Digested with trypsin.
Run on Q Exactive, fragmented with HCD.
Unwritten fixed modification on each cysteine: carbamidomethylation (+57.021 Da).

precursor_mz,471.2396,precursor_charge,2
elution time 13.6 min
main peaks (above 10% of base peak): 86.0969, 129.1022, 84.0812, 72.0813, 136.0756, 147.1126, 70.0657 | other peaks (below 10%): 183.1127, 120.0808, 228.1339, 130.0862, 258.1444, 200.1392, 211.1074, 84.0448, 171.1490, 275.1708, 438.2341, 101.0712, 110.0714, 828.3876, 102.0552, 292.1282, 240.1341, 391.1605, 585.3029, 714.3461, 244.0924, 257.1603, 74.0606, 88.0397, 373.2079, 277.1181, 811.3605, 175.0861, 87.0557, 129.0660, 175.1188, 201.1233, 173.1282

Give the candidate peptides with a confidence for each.
1. LNEFYQK: confident

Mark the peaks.
m/z 86.0969: imm(L/I)
m/z 129.1022: y(1)-H2O
m/z 84.0812: imm(K-NH3)
m/z 136.0756: imm(Y)
m/z 147.1126: y(1)
m/z 120.0808: imm(F)
m/z 228.1339: b(2)
m/z 130.0862: y(1)-NH3
m/z 258.1444: y(2)-NH3
m/z 200.1392: a(2)
m/z 211.1074: b(2)-NH3
m/z 84.0448: imm(E-H2O)
m/z 275.1708: y(2)
m/z 438.2341: y(3)
m/z 101.0712: imm(Q)
m/z 828.3876: y(6)
m/z 102.0552: imm(E)
m/z 292.1282: int. YQ
m/z 391.1605: int. NEF
m/z 585.3029: y(4)
m/z 714.3461: y(5)
m/z 244.0924: int. NE
m/z 257.1603: y(2)-H2O
m/z 277.1181: int. EF
m/z 811.3605: y(6)-NH3
m/z 87.0557: imm(N)

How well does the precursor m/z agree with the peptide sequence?
Taking 471.2400 as the calculated m/z, the error equals -0.8 ppm.

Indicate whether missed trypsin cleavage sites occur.
None.